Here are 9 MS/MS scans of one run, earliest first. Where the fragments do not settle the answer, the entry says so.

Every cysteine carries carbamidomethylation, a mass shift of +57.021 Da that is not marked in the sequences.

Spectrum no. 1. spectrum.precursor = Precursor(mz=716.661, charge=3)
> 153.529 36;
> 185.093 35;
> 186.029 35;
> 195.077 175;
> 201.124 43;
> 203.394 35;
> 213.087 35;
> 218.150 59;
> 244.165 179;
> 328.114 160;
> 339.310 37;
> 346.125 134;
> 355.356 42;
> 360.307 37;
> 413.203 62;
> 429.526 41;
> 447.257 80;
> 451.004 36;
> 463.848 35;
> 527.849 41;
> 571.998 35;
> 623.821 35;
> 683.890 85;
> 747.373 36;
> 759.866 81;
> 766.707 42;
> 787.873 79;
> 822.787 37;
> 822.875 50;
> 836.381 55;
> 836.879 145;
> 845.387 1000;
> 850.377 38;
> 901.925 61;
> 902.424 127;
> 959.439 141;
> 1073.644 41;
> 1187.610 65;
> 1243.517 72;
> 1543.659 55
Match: ETDIN(deam)GDEADRGIQADTQAK
Probability correct: 0.90
Other candidates: nothing close
Annotation:
> 153.529 36 unassigned;
> 185.093 35 unassigned;
> 186.029 35 unassigned;
> 195.077 175 unassigned;
> 201.124 43 y2-NH3;
> 203.394 35 unassigned;
> 213.087 35 b2-H2O;
> 218.150 59 y2;
> 244.165 179 unassigned;
> 328.114 160 b3-H2O;
> 339.310 37 unassigned;
> 346.125 134 b3;
> 355.356 42 unassigned;
> 360.307 37 unassigned;
> 413.203 62 unassigned;
> 429.526 41 unassigned;
> 447.257 80 y4;
> 451.004 36 unassigned;
> 463.848 35 unassigned;
> 527.849 41 unassigned;
> 571.998 35 unassigned;
> 623.821 35 unassigned;
> 683.890 85 unassigned;
> 747.373 36 unassigned;
> 759.866 81 unassigned;
> 766.707 42 unassigned;
> 787.873 79 y15 2+;
> 822.787 37 unassigned;
> 822.875 50 unassigned;
> 836.381 55 y16-H2O 2+;
> 836.879 145 y16-NH3 2+;
> 845.387 1000 y16 2+;
> 850.377 38 unassigned;
> 901.925 61 y17 2+;
> 902.424 127 y17 2+ isotope;
> 959.439 141 y18 2+;
> 1073.644 41 unassigned;
> 1187.610 65 unassigned;
> 1243.517 72 unassigned;
> 1543.659 55 unassigned

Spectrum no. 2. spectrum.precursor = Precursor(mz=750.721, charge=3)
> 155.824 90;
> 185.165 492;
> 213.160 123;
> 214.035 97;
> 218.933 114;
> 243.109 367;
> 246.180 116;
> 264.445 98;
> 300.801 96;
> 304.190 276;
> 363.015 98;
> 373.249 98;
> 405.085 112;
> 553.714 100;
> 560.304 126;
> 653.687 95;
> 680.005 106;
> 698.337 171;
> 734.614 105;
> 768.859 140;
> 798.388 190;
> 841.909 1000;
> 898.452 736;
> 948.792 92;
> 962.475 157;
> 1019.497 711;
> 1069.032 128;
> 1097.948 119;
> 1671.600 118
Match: LVNQLSSLPDRNTHN(deam)GQEVK
Probability correct: 0.80
Other candidates: LVNQLSSLPDRN(deam)THNGQEVK 0.10
The site of the modification is ambiguous.
Annotation under the best match:
> 155.824 90 unassigned;
> 185.165 492 a2;
> 213.160 123 b2;
> 214.035 97 unassigned;
> 218.933 114 unassigned;
> 243.109 367 int NQ;
> 246.180 116 y2;
> 264.445 98 unassigned;
> 300.801 96 unassigned;
> 304.190 276 unassigned;
> 363.015 98 unassigned;
> 373.249 98 unassigned;
> 405.085 112 unassigned;
> 553.714 100 unassigned;
> 560.304 126 y5;
> 653.687 95 unassigned;
> 680.005 106 y18 3+;
> 698.337 171 y12 2+;
> 734.614 105 unassigned;
> 768.859 140 unassigned;
> 798.388 190 y14 2+;
> 841.909 1000 y15 2+;
> 898.452 736 y16 2+;
> 948.792 92 unassigned;
> 962.475 157 y17 2+;
> 1019.497 711 y18 2+;
> 1069.032 128 y19 2+;
> 1097.948 119 unassigned;
> 1671.600 118 unassigned

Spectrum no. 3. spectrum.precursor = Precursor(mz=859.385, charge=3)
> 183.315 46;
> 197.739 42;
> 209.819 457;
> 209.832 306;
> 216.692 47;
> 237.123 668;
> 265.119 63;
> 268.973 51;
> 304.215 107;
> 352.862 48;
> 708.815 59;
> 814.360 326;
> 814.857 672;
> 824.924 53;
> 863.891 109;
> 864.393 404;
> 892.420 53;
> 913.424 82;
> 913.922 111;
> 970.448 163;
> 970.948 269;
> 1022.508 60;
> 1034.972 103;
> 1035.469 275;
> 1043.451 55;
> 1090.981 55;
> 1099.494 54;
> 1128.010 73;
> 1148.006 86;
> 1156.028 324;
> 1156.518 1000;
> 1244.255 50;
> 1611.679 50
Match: TYGGQENVVPDRTDTYTTN(deam)QCR
Probability correct: 0.30
Other candidates: TYGGQENVVPDRTDTYTTNQ(deam)CR 0.10
The site of the modification is ambiguous.
Annotation under the best match:
> 183.315 46 unassigned;
> 197.739 42 unassigned;
> 209.819 457 unassigned;
> 209.832 306 unassigned;
> 216.692 47 unassigned;
> 237.123 668 a2;
> 265.119 63 b2;
> 268.973 51 unassigned;
> 304.215 107 unassigned;
> 352.862 48 unassigned;
> 708.815 59 y11 2+;
> 814.360 326 unassigned;
> 814.857 672 y13 2+;
> 824.924 53 unassigned;
> 863.891 109 unassigned;
> 864.393 404 y14 2+;
> 892.420 53 unassigned;
> 913.424 82 unassigned;
> 913.922 111 y15 2+;
> 970.448 163 unassigned;
> 970.948 269 y16 2+;
> 1022.508 60 unassigned;
> 1034.972 103 unassigned;
> 1035.469 275 y17 2+;
> 1043.451 55 unassigned;
> 1090.981 55 y18-NH3 2+;
> 1099.494 54 y18 2+;
> 1128.010 73 y19 2+;
> 1148.006 86 y20-NH3 2+;
> 1156.028 324 unassigned;
> 1156.518 1000 y20 2+;
> 1244.255 50 unassigned;
> 1611.679 50 y13-NH3

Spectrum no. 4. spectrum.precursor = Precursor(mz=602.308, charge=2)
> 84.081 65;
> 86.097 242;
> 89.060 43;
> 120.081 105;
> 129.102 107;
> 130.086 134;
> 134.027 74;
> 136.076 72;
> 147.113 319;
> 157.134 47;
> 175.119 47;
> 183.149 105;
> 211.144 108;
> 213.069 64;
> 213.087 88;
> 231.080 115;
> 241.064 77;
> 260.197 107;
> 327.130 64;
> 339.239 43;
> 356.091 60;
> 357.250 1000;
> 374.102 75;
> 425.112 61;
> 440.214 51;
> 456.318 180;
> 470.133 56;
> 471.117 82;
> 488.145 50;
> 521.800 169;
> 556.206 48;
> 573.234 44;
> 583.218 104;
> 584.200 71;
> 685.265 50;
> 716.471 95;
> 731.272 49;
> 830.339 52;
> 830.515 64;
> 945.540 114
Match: no confident match

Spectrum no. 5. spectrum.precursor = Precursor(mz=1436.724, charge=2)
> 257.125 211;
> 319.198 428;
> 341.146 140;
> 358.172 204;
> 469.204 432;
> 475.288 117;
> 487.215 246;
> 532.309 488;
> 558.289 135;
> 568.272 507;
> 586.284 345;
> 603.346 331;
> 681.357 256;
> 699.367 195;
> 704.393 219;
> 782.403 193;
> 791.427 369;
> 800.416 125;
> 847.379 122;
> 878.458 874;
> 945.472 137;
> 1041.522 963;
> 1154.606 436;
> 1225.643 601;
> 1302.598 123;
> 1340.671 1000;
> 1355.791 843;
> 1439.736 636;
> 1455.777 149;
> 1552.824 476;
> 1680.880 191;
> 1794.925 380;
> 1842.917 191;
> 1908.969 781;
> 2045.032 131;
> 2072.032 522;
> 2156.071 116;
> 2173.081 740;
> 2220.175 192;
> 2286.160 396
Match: ETAGQVLTYNNQLVDALYSSTAGGVTAK picked at isotope +1
Probability correct: 0.99
Other candidates: nothing close
Annotation:
> 257.125 211 int AGQ;
> 319.198 428 y3;
> 341.146 140 b4-H2O;
> 358.172 204 int TAGQ;
> 469.204 432 b5-H2O;
> 475.288 117 y5;
> 487.215 246 b5;
> 532.309 488 y6;
> 558.289 135 a6;
> 568.272 507 b6-H2O;
> 586.284 345 b6;
> 603.346 331 y7;
> 681.357 256 b7-H2O;
> 699.367 195 b7;
> 704.393 219 y8;
> 782.403 193 b8-H2O;
> 791.427 369 y9;
> 800.416 125 b8;
> 847.379 122 unassigned;
> 878.458 874 y10;
> 945.472 137 b9-H2O;
> 1041.522 963 y11;
> 1154.606 436 y12;
> 1225.643 601 y13;
> 1302.598 123 b12-NH3;
> 1340.671 1000 y14;
> 1355.791 843 unassigned;
> 1439.736 636 y15;
> 1455.777 149 unassigned;
> 1552.824 476 y16;
> 1680.880 191 y17;
> 1794.925 380 y18;
> 1842.917 191 unassigned;
> 1908.969 781 y19;
> 2045.032 131 unassigned;
> 2072.032 522 y20;
> 2156.071 116 unassigned;
> 2173.081 740 y21;
> 2220.175 192 unassigned;
> 2286.160 396 y22

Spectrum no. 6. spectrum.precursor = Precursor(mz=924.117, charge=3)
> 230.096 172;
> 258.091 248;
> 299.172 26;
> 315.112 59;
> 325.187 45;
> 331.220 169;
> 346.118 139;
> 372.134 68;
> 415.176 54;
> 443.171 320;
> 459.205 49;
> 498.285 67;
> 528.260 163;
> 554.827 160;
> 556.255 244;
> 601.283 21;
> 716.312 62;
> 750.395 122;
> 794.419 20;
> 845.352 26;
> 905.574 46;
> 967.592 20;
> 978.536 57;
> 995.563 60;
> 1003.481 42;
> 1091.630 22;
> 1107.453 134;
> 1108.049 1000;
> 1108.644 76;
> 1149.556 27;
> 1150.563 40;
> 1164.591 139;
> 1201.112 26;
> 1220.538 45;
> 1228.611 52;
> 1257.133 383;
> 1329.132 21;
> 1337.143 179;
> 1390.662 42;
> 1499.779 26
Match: PCGGAIPLCMVDEFDLPPEIIDRR
Probability correct: 0.90
Other candidates: nothing close
Annotation:
> 230.096 172 a2;
> 258.091 248 b2;
> 299.172 26 int GGAI;
> 315.112 59 b3;
> 325.187 45 unassigned;
> 331.220 169 y2;
> 346.118 139 int CGGA;
> 372.134 68 b4;
> 415.176 54 a5;
> 443.171 320 b5;
> 459.205 49 unassigned;
> 498.285 67 y8 2+;
> 528.260 163 a6;
> 554.827 160 y9 2+;
> 556.255 244 b6;
> 601.283 21 int PLCMV;
> 716.312 62 int PLCMVD;
> 750.395 122 y12 2+;
> 794.419 20 unassigned;
> 845.352 26 unassigned;
> 905.574 46 unassigned;
> 967.592 20 unassigned;
> 978.536 57 y8-NH3;
> 995.563 60 y8;
> 1003.481 42 unassigned;
> 1091.630 22 y9-NH3;
> 1107.453 134 unassigned;
> 1108.049 1000 y18 2+;
> 1108.644 76 y9;
> 1149.556 27 unassigned;
> 1150.563 40 unassigned;
> 1164.591 139 y19 2+;
> 1201.112 26 unassigned;
> 1220.538 45 unassigned;
> 1228.611 52 y21 2+;
> 1257.133 383 y22 2+;
> 1329.132 21 unassigned;
> 1337.143 179 y23 2+;
> 1390.662 42 unassigned;
> 1499.779 26 y12

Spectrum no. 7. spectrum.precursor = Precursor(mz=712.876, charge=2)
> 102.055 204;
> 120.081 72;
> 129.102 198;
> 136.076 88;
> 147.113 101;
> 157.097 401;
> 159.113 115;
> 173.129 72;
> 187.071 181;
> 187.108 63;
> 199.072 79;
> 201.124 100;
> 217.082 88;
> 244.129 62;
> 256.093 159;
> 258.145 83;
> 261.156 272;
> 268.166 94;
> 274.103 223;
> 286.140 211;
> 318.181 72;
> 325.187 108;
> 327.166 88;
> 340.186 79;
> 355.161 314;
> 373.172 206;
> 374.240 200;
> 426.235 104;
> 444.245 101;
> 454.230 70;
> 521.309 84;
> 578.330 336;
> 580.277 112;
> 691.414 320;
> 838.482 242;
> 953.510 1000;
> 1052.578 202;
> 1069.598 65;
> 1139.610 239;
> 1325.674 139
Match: VGESVN(deam)FLGFLNK
Probability correct: 0.99
Other candidates: nothing close
Annotation:
> 102.055 204 immonium E;
> 120.081 72 immonium F;
> 129.102 198 a2;
> 136.076 88 unassigned;
> 147.113 101 y1;
> 157.097 401 b2;
> 159.113 115 int SV-CO;
> 173.129 72 unassigned;
> 187.071 181 int GE;
> 187.108 63 int SV;
> 199.072 79 int ES-H2O;
> 201.124 100 unassigned;
> 217.082 88 int ES;
> 244.129 62 y2-NH3;
> 256.093 159 int GES-H2O;
> 258.145 83 a3;
> 261.156 272 y2;
> 268.166 94 unassigned;
> 274.103 223 int GES;
> 286.140 211 b3;
> 318.181 72 int FLG;
> 325.187 108 unassigned;
> 327.166 88 unassigned;
> 340.186 79 unassigned;
> 355.161 314 b4-H2O;
> 373.172 206 b4;
> 374.240 200 y3;
> 426.235 104 unassigned;
> 444.245 101 unassigned;
> 454.230 70 b5-H2O;
> 521.309 84 y4;
> 578.330 336 y5;
> 580.277 112 unassigned;
> 691.414 320 y6;
> 838.482 242 y7;
> 953.510 1000 y8;
> 1052.578 202 y9;
> 1069.598 65 unassigned;
> 1139.610 239 y10;
> 1325.674 139 y12

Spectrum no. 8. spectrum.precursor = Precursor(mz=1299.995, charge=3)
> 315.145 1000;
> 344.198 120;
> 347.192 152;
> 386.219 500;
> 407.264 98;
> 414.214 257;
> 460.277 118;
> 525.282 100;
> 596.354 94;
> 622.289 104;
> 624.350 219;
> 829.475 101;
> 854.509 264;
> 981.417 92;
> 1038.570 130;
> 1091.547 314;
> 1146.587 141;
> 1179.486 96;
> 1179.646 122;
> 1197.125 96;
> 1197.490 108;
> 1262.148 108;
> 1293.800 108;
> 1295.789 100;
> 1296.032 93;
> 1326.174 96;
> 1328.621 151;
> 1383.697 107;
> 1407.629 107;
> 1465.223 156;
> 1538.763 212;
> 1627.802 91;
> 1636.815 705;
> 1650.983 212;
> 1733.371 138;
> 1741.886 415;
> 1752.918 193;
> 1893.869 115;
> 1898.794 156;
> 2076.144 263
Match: AWGVPIPVFYDEETSEPLLTEETINHVQQIIAEK picked at isotope +2
Probability correct: 0.90
Other candidates: nothing close
Annotation:
> 315.145 1000 b3;
> 344.198 120 int PVF;
> 347.192 152 y3;
> 386.219 500 a4;
> 407.264 98 int VPIP;
> 414.214 257 b4;
> 460.277 118 y4;
> 525.282 100 unassigned;
> 596.354 94 a6;
> 622.289 104 int PVFYD;
> 624.350 219 b6;
> 829.475 101 y7;
> 854.509 264 unassigned;
> 981.417 92 unassigned;
> 1038.570 130 y18 2+;
> 1091.547 314 unassigned;
> 1146.587 141 unassigned;
> 1179.486 96 unassigned;
> 1179.646 122 y10;
> 1197.125 96 y21 2+;
> 1197.490 108 unassigned;
> 1262.148 108 unassigned;
> 1293.800 108 unassigned;
> 1295.789 100 unassigned;
> 1296.032 93 unassigned;
> 1326.174 96 y23 2+;
> 1328.621 151 unassigned;
> 1383.697 107 y24 2+;
> 1407.629 107 unassigned;
> 1465.223 156 y25 2+;
> 1538.763 212 y26 2+;
> 1627.802 91 y28-H2O 2+;
> 1636.815 705 y28 2+;
> 1650.983 212 unassigned;
> 1733.371 138 y30-NH3 2+;
> 1741.886 415 y30 2+;
> 1752.918 193 y15;
> 1893.869 115 unassigned;
> 1898.794 156 unassigned;
> 2076.144 263 y18

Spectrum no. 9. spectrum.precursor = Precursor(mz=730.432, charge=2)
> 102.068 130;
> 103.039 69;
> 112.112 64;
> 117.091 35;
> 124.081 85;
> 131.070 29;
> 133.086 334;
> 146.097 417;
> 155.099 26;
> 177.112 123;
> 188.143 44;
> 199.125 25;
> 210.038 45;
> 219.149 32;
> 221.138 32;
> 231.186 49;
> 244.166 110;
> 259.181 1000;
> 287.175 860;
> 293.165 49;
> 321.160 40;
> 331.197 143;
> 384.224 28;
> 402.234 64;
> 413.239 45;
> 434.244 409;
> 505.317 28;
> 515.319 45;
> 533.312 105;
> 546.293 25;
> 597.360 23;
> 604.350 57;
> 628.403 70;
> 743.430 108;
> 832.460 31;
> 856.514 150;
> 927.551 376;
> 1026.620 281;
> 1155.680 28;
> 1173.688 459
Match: (+26)-IFFVAIDLLASPK
Probability correct: 0.80
Other candidates: nothing close
Annotation:
> 102.068 130 unassigned;
> 103.039 69 unassigned;
> 112.112 64 a1;
> 117.091 35 unassigned;
> 124.081 85 unassigned;
> 131.070 29 unassigned;
> 133.086 334 unassigned;
> 146.097 417 unassigned;
> 155.099 26 unassigned;
> 177.112 123 unassigned;
> 188.143 44 unassigned;
> 199.125 25 unassigned;
> 210.038 45 unassigned;
> 219.149 32 unassigned;
> 221.138 32 unassigned;
> 231.186 49 unassigned;
> 244.166 110 y2;
> 259.181 1000 a2;
> 287.175 860 b2;
> 293.165 49 unassigned;
> 321.160 40 unassigned;
> 331.197 143 y3;
> 384.224 28 y4-H2O;
> 402.234 64 y4;
> 413.239 45 int AIDL;
> 434.244 409 b3;
> 505.317 28 a4;
> 515.319 45 y5;
> 533.312 105 b4;
> 546.293 25 unassigned;
> 597.360 23 unassigned;
> 604.350 57 b5;
> 628.403 70 y6;
> 743.430 108 y7;
> 832.460 31 b7;
> 856.514 150 y8;
> 927.551 376 y9;
> 1026.620 281 y10;
> 1155.680 28 y11-H2O;
> 1173.688 459 y11

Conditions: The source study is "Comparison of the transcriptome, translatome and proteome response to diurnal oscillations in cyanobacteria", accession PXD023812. Source species: Synechocystis sp. PCC 6803 substr. GT-I. Sample conditions: strain: PCC 6803 substrain GT-I; material: cells; medium: BG-11; setting: turbidostat photobioreactor, artificial day-night light regime, 7% CO2. Digestion protease: trypsin. MS2 spectra: HCD, acquired on Q Exactive HF.